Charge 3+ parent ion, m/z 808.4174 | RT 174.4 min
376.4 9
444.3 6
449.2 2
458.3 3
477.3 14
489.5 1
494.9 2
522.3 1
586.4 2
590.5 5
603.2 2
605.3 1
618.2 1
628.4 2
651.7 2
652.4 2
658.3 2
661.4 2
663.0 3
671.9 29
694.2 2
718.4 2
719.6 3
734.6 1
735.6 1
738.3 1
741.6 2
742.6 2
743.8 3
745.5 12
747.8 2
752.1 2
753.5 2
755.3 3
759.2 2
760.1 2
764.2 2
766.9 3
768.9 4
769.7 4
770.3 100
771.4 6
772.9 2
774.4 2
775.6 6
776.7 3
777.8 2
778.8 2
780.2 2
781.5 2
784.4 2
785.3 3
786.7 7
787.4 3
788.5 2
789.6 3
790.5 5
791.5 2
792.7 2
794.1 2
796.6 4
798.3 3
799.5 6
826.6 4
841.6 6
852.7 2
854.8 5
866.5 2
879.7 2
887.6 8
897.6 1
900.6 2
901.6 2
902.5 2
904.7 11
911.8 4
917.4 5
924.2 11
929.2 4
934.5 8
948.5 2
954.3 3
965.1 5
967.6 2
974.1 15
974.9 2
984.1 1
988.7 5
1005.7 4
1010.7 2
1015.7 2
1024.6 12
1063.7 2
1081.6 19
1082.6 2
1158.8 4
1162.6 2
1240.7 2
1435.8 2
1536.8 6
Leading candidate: FSELPTQMFPEGATPAEITK(+229.16), highly likely
Modified residues: a TMT 6/10/11-plex tag on K20
Formula: C107[13C]4H172N23[15N]O34S
Calculated monoisotopic mass: 2422.2293 Da
Error: +0.4 ppm
Explained intensity: 32%
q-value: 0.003
Neutral mass: 2422.230 Da
Order not fixed by the main ion series: F1-M8, P10-A13, I18-T19
What each peak is: 376.4 = y1, 477.3 = y2 or b4, 590.5 = y3, 671.9 = y11++, 718.4 = b13++, 719.6 = y4, 745.5 = y12++, 790.5 = y5, 791.5 = y5 isotope, 887.6 = y6, 934.5 = b8, 974.1 = y16++ or b18++, 988.7 = y7, 1024.6 = b19++, 1081.6 = b9, 1082.6 = b9 isotope, 1435.8 = b13, 1536.8 = b14

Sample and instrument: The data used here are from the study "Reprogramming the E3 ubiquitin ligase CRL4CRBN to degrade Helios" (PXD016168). The sample analysed here came from Homo sapiens. Sample conditions: run type: fraction series; strain: Jurkat; material: cells; health: T-cell acute lymphoblastic leukemia cell line; time: 4 hours; tmt channels: vehicle (DMSO) x3, ALV1 1 µM, ALV2 1 µM; fraction: 16. Proteolysis: trypsin. The instrument was Orbitrap Fusion Lumos, and the fragmentation method was CID. MS2 resolution: low (0.5 m/z tolerance).